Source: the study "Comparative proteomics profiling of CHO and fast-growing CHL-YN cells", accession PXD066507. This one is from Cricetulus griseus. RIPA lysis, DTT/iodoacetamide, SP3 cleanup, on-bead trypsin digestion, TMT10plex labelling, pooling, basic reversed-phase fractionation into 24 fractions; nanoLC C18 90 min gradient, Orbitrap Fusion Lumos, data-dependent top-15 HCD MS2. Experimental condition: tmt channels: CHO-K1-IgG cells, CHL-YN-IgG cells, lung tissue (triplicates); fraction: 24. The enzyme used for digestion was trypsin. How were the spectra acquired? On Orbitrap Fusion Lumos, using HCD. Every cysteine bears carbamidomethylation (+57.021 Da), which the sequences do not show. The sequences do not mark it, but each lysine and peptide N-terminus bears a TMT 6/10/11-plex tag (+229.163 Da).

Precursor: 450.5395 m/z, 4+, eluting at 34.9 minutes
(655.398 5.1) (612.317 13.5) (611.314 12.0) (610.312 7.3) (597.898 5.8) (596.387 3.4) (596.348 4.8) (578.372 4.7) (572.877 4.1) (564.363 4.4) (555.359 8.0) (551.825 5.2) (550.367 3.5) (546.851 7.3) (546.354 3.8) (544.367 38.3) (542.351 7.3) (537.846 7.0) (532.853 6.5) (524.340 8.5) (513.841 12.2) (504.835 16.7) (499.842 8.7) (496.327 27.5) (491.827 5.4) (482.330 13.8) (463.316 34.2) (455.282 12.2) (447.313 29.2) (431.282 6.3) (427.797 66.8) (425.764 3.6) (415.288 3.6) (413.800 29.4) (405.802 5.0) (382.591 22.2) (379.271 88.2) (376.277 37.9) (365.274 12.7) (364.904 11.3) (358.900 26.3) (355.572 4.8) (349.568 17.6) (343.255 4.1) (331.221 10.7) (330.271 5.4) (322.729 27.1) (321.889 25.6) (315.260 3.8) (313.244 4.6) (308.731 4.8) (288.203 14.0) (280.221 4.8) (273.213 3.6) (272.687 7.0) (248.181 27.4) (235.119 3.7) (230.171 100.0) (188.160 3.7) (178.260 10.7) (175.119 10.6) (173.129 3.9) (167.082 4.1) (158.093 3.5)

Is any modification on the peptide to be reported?
No modifications to list.

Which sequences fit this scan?
- GKPLATTQPAK, high

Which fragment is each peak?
{"y1": 376.277, "y2": 447.313, "y3": 544.367, "y3++": 272.687, "b2++": 322.729, "b4++": 427.797, "b5++": 463.316, "b6++": 513.841, "b7++": 564.363, "y4-NH3": 655.398, "b6-H2O++": 504.835, "b7-H2O++": 555.359, "cleaved tag": 230.171}

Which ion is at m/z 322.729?
The signal at m/z 322.729 corresponds to b2++, namely the first 2 residues (GK), charge 2+.

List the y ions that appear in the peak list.
y1, y2 and y3.